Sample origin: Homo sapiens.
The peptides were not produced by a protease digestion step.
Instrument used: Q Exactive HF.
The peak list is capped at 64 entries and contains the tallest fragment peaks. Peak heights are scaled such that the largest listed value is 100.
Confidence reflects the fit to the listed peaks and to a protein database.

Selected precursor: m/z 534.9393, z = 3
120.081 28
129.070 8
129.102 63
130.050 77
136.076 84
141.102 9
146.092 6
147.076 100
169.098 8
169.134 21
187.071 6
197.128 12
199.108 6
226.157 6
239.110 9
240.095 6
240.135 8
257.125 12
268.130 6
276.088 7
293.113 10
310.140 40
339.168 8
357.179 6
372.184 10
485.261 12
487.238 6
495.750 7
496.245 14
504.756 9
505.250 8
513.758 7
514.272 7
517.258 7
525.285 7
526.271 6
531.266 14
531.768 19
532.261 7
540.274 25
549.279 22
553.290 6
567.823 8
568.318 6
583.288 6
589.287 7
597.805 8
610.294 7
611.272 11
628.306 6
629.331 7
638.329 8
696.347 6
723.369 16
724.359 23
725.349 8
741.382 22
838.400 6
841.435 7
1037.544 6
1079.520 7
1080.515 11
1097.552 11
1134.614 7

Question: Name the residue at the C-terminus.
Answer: Glutamine, symbol Q.

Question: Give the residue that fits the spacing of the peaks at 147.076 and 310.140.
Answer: The match is tyrosine (Y): gap 163.064, residue mass 163.063.

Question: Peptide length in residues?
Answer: A total of 14 residues.

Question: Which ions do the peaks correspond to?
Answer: y1 +Q at 147.076 | y2 +Y at 310.140 | b2 +QQ at 257.125 | b6 at 741.382 | b9 2+ +PTS at 513.758 | b10 +A at 1097.552 | b10 2+ at 549.279 | b11 2+ +P at 597.805 | y1-NH3 at 130.050 | y2-NH3 at 293.113 | b2-NH3 at 240.095 | b5-H2O at 610.294 | b5-NH3 at 611.272 | b6-H2O at 723.369 | b6-NH3 at 724.359 | b9-H2O 2+ at 504.756 | b9-NH3 2+ at 505.250 | b10-NH3 at 1080.515 | b10-H2O 2+ at 540.274 | b11-NH3 2+ at 589.287 | b12-H2O 2+ at 638.329 | int. AP-CO at 141.102 | int. AP at 169.098 | int. PV-CO at 169.134 | int. PV at 197.128 | int. PT at 199.108 | int. PTSA at 357.179 | int. PHHI at 485.261 | imm(Y) at 136.076

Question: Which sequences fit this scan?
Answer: QQPHHIPTSAPVYQ [0.99]